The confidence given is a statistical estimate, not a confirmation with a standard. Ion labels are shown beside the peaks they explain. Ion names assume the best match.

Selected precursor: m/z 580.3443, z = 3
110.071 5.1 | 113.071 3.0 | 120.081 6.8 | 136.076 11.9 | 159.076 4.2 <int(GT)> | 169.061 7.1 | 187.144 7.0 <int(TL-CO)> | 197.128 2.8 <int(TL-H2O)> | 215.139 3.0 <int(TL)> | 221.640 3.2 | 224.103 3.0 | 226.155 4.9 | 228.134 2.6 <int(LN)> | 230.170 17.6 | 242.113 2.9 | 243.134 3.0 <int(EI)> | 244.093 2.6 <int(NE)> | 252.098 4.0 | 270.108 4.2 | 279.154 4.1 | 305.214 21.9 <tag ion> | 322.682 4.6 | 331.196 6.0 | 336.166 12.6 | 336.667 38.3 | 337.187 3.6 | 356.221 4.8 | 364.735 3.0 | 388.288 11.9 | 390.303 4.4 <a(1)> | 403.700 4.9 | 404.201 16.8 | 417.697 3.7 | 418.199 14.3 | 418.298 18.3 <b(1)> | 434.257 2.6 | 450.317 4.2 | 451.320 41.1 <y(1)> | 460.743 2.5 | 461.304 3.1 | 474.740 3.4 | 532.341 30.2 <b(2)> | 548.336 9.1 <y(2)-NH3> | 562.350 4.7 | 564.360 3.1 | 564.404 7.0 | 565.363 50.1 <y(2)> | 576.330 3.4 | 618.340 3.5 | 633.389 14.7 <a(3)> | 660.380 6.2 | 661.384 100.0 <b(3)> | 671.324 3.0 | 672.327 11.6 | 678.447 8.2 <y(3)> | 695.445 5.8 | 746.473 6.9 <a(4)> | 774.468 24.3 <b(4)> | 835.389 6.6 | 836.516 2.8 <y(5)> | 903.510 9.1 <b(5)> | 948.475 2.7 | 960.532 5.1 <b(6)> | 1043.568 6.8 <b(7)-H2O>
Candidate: [+304.2071]-LNEIEGTLNK[+304.2071] (99%)
Modified residues: a TMTpro tag on the N-terminus and a TMTpro tag on K10; Formula: C64[13C]14H133N15[15N]4O24; Theoretical neutral mass: 1738.0122 Da; Precursor error: -0.6 ppm; Intensity explained: 58%; Protein match: Laminin subunit gamma-1 (LAMC1, P11047); Species: Homo sapiens; Residues the ladder does not order: none
Probably mixed in: [+304.2071]-HDDYLVMLK[+304.2071]/3 at m/z 581.33, with 564.404: y(2), 672.327: b(3), 695.445: y(3), 835.389: b(4), 948.475: b(5)

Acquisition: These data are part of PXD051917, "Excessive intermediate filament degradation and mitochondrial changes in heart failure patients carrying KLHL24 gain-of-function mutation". The sample derives from Homo sapiens. Cleavage enzyme: trypsin. Fragment spectra were generated by HCD and measured on Orbitrap Exploris 480.